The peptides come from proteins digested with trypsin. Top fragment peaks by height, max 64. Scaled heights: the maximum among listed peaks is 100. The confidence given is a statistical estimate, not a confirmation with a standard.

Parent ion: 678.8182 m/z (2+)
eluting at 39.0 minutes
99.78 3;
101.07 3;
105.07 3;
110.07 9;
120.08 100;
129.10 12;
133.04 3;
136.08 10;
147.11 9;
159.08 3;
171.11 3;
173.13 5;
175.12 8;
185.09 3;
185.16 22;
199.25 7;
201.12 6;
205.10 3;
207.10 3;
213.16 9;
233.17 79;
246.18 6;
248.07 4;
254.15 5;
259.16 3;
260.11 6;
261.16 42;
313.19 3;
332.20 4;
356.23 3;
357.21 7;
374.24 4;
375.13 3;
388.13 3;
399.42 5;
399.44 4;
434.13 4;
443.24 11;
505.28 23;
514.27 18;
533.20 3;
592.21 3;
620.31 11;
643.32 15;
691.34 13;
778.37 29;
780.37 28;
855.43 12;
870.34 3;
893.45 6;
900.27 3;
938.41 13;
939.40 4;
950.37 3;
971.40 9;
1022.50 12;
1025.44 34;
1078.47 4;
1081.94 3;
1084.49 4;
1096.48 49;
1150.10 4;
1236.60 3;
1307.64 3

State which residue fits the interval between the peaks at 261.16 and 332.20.
The separation is 71.04, consistent with alanine (A) at residue mass 71.04.

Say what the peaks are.
147.11 y1 +K | 246.18 y2 +V | 374.24 y3 +Q | 505.28 y4 +M | 620.31 y5 +D | 691.34 y6 +A | 778.37 y7 +S | 938.41 y8 +C[+57.0215] | 1025.44 y9 +S | 1096.48 y10 +A | 261.16 b2 +FL | 332.20 b3 +A | 129.10 y1-H2O | 356.23 y3-H2O | 357.21 y3-NH3 | 1078.47 y10-H2O | 233.17 a2 | 159.08 int(AS) | 248.07 int(SC[+57.0215]) | 260.11 int(MQ) | 375.13 int(DMQ) | 434.13 int(C[+57.0215]SAD) | 101.07 immonium Q | 120.08 immonium F | 133.04 immonium C(cam)

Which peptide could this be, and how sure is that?
FLASC[+57.0215]SADMQVK [confident]